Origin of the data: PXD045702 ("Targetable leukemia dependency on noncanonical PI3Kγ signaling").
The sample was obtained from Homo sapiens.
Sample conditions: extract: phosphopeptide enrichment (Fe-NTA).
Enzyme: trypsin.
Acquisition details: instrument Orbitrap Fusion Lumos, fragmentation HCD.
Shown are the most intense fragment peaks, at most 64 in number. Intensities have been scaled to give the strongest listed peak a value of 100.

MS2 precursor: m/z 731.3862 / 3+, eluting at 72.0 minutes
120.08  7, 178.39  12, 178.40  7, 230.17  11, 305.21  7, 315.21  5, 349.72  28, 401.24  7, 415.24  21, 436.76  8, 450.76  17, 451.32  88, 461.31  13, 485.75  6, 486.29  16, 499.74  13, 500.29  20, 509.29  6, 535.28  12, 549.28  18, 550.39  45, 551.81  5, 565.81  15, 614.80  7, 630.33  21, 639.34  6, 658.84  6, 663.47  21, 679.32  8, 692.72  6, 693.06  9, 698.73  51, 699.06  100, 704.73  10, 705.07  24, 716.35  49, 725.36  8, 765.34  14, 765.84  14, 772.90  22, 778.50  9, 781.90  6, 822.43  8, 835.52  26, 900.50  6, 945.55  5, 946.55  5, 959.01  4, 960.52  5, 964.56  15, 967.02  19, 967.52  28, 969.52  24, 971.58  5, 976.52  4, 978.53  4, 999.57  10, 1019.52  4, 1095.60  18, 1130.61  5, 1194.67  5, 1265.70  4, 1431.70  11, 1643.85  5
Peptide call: (tmtpro)-RPAS(ph)MAVMEGDLVK(tmtpro) - 99%
PTMs: a TMTpro tag on the N-terminus, phosphorylation on S4 and a TMTpro tag on K14 | Elemental formula: C79[13C]14H161N20[15N]4O29PS2 | Monoisotopic mass: 2191.1391 Da | Share of listed intensity explained: 73% | Bonds covered: 11 of 13 | Protein match: Rho GTPase-activating protein 17 (ARHGAP17, Q68EM7) | Position in protein: 481-494 | Protein's organism: Homo sapiens | Measured neutral mass: 2191.137 Da | Order taken from the database: P2-A3, S4-M5
Identified fragments: {"y1+": 451.32, "y2+": 550.39, "y3+": 663.47, "y4+": 778.50, "y5+": 835.52, "y6+": 964.56, "y7+": 1095.60, "y8+": 1194.67, "y9+": 1265.70, "b1+": 461.31, "b3++": 315.21, "b6++": 499.74, "b7++": 549.28, "b8++": 614.80, "b9++": 679.32, "b11++": 765.34, "y6-H2O+": 946.55, "b4-H3PO4++": 349.72, "b5-H3PO4++": 415.24, "b6-H3PO4+": 900.50, "b6-H3PO4++": 450.76, "b7-H3PO4+": 999.57, "b7-H3PO4++": 500.29, "b8-H3PO4+": 1130.61, "b8-H3PO4++": 565.81, "b9-H3PO4++": 630.33, "b10-H3PO4++": 658.84, "b11-H3PO4+": 1431.70, "b11-H3PO4++": 716.35, "b12-H3PO4++": 772.90, "b13-H3PO4+": 1643.85, "b13-H3PO4++": 822.43, "parent-H3PO4+++": 698.73, "intact tag": 305.21, "parent-H3PO4+++ 13C": 699.06, "b11++ 13C": 765.84}